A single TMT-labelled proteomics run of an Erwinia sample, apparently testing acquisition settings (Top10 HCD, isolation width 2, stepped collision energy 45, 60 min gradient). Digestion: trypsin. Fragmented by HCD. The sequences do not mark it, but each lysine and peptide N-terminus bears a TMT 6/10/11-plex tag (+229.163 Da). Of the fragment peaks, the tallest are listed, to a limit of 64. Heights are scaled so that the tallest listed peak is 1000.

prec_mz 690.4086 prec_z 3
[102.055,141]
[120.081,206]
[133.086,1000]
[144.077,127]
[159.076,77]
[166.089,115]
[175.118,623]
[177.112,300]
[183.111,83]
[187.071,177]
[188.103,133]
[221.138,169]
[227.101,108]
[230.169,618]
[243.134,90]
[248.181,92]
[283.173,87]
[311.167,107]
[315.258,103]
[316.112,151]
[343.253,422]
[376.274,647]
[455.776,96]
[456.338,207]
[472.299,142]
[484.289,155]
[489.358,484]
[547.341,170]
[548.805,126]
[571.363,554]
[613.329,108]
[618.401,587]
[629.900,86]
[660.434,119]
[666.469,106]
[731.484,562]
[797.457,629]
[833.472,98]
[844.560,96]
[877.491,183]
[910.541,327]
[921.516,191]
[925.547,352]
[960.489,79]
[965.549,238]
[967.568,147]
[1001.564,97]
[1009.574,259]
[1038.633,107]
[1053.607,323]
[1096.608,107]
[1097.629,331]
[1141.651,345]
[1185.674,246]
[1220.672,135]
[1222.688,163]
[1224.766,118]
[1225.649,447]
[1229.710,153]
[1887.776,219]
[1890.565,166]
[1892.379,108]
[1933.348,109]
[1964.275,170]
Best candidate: IEVPEIGEEIIEIK (confidence 90%)
Modified residues: only the fixed ones | Molecular formula: C89[13C]8H163N17[15N]2O29 | Precursor error: -1.6 ppm | Matched intensity: 41% | Backbone bonds with an ion: 12 of 13 | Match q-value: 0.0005 | Measured neutral mass: 2068.204 Da | Residues whose order the peaks leave open: P4-E5
Peak identities:
y1 376.274
y2 489.358
y3 618.401
y4 731.484
y5 844.560
b1 343.253
b2 472.299
b3 571.363
b5 797.457
b6 910.541
b7 967.568
b8 1096.608
b9 1225.649
a1 315.258
GEE internal 316.112
E immonium 102.055
tag ion 230.169